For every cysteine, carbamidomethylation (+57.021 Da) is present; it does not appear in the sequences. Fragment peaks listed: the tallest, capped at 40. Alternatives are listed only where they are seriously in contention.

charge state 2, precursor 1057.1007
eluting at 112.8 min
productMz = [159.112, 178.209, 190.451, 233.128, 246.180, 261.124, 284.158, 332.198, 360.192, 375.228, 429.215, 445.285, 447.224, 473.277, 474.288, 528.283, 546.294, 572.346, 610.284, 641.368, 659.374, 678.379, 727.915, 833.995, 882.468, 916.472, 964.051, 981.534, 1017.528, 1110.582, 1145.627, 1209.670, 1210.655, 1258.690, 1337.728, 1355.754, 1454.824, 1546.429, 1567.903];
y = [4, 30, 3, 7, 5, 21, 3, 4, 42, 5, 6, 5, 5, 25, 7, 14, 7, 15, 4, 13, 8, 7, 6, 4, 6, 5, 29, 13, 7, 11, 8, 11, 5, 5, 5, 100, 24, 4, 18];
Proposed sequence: SVPYVIVPLKTGQQEVEVK
Estimated confidence: near certain, 99%
Next best: none found
Chemical formula: C97H161N23O29
Monoisotopic mass: 2112.1831 Da
Cleavages seen: 13 of 18
Termini: one end was not made by the enzyme
Order not fixed by the main ion series: S1-V2, G12-E15, V18-K19
Marked peaks:
- 159.112: a2+
- 233.128: internal PY-CO
- 246.180: y2+
- 261.124: internal PY
- 284.158: b3+
- 360.192: internal VPY
- 375.228: y3+
- 429.215: b4-H2O+
- 447.224: b4+
- 473.277: internal PYVI
- 474.288: y4+
- 528.283: b5-H2O+
- 546.294: b5+
- 572.346: internal PYVIV
- 641.368: b6-H2O+
- 659.374: b6+
- 678.379: y12++
- 727.915: y13++
- 833.995: y15++
- 916.472: y8+
- 964.051: y17++
- 1017.528: y9+
- 1145.627: y10+
- 1258.690: y11+
- 1337.728: y12-H2O+
- 1355.754: y12+
- 1454.824: y13+
- 1567.903: y14+

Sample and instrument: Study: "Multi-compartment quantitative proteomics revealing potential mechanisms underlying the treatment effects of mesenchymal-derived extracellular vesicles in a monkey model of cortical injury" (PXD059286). The sample is from Macaca mulatta. Sample conditions: material: depleted plasma; health: cortical injury of primary motor cortex; time: 14 days after injury (before second infusion). Digestion was done with trypsin. Which instrument and fragmentation? Orbitrap Fusion Lumos and HCD.